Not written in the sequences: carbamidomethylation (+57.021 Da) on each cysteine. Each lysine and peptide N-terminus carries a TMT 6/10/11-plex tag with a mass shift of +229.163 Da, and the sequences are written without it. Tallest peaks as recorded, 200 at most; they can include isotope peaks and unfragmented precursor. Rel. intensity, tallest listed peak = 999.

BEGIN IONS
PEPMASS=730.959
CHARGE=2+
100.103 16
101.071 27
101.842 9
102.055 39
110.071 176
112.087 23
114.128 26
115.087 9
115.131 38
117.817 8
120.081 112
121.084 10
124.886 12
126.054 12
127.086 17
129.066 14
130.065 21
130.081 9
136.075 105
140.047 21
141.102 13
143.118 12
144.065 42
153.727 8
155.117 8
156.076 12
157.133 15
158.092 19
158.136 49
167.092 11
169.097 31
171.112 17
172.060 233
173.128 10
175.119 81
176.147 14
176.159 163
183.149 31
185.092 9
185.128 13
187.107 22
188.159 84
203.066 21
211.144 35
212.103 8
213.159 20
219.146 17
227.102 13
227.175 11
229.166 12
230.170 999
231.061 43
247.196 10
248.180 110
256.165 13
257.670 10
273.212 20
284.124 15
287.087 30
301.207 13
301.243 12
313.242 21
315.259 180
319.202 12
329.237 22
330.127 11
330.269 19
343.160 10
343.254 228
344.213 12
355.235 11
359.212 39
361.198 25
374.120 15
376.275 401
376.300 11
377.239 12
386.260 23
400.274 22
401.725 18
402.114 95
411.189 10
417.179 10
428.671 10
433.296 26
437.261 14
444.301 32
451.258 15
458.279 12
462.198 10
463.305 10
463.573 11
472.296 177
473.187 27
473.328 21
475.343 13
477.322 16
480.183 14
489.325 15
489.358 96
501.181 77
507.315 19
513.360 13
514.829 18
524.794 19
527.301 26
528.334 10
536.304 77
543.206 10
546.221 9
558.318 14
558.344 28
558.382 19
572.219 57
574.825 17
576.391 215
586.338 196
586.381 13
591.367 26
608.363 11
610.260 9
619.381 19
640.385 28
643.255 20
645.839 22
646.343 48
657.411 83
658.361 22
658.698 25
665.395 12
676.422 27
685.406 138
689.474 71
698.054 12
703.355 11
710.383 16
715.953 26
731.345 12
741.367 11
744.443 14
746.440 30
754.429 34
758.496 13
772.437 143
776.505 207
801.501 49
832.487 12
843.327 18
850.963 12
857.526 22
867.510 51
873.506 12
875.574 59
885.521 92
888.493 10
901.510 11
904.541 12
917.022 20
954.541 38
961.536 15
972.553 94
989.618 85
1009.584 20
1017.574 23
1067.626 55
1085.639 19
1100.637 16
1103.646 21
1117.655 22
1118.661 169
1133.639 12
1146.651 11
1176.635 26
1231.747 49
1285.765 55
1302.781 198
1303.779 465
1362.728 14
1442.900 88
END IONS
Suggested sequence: IENVSISLK
Reliability: 0.99
Formula: C60[13C]8H119N13[15N]2O19 | Calculated monoisotopic mass: 1459.9016 Da | Intensity explained: 47% | Cleavages seen: 8 of 8 | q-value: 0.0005 | Protein match: Calponin-homology (CH) domain-containing protein (NEMVEDRAFT_v1g239614, A7RNL3) | Residues: 425-433 | Protein's organism: Nematostella vectensis | Measured neutral mass: 1459.903 Da | Stretches of unproven order: none
Marked peaks:
102.055  imm(E)
230.170  tag ion
315.259  a1+
343.160  int ENV
343.254  b1+
376.275  y1+
444.301  a2+
472.296  b2+
489.358  y2+
558.344  a3+
558.382  y3-H2O+
576.391  y3+
586.338  b3+
657.411  a4+
685.406  b4+
689.474  y4+
744.443  a5+
754.429  b5-H2O+
758.496  y5-H2O+
772.437  b5+
776.505  y5+
857.526  a6+
867.510  b6-H2O+
875.574  y6+
885.521  b6+
954.541  b7-H2O+
972.553  b7+
989.618  y7+
1067.626  b8-H2O+
1085.639  b8+
1118.661  y8+

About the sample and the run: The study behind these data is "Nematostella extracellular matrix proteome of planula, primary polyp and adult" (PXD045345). Organism: Nematostella vectensis. Protease used: trypsin. Acquisition instrument: Q Exactive.